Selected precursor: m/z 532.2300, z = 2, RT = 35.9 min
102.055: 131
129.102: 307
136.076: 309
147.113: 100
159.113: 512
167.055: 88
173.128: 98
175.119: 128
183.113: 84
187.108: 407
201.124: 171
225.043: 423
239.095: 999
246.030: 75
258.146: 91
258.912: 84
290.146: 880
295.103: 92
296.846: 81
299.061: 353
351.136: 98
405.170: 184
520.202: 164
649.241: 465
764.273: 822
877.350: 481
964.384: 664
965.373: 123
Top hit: VSLDEDN(+0.98)DR - very strong, 99%
Modified residues: deamidation on N7
Molecular formula: C41H66N12O21
Calculated mass: 1062.4465 Da
Error: -1.0 ppm
Cleavages seen: 8 of 8
Taxon: Homo sapiens
Measured neutral mass: 1062.445 Da
Assignments:
* 102.06 = imm E
* 159.11 = a2
* 173.13 = internal-SL-CO
* 175.12 = y1
* 183.11 = internal-SL-H2O
* 187.11 = b2
* 201.12 = internal-SL
* 290.15 = y2
* 405.17 = y3
* 520.20 = y4
* 649.24 = y5
* 764.27 = y6
* 877.35 = y7
* 964.38 = y8

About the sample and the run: Sample species: Homo sapiens. Experimental condition: strain: MCF7; material: cell line. Digest: trypsin. Fragmentation | HCD.